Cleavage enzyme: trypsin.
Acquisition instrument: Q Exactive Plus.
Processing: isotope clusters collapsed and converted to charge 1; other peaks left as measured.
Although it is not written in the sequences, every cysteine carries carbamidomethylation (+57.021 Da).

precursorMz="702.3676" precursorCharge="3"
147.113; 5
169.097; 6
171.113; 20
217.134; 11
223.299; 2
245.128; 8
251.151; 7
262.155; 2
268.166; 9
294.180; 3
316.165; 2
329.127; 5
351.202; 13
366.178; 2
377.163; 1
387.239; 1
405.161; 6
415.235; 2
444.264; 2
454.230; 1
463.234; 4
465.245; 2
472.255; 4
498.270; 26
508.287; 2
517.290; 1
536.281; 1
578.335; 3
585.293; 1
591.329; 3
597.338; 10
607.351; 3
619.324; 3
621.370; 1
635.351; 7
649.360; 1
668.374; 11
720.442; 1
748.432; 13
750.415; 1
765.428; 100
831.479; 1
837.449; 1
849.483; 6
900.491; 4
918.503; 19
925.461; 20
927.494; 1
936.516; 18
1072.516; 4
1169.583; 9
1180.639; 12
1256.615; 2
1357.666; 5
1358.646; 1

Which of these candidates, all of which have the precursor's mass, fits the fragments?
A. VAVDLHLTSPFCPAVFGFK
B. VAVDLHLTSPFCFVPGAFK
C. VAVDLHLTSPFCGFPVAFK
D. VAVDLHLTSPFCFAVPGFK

A
Counting the matched b and y ions gives 20 for A, 17 for B, 17 for C and 18 for D.

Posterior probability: 99%
Explained peaks: 147.113 y1, 294.180 y2, 351.202 y3, 498.270 y4, 597.338 y5, 668.374 y6, 765.428 y7, 925.461 y8, 463.234 y8^2, 1169.583 y10, 585.293 y10^2, 1256.615 y11, 1357.666 y12, 171.113 b2, 635.351 b6, 748.432 b7, 849.483 b8, 936.516 b9, 517.290 b10^2, 1180.639 b11, 831.479 b8-H2O, 918.503 b9-H2O, 508.287 b10-H2O^2, 720.442 a7, 169.097 int. PA, 217.134 int. PF-CO, 245.128 int. PF, 251.151 int. LH, 268.166 int. PAV, 329.127 int. CPA, 366.178 int. DLH, 405.161 int. PFC, 415.235 int. PAVF, 465.245 int. VDLH, 472.255 int. PAVFG, 619.324 int. PAVFGF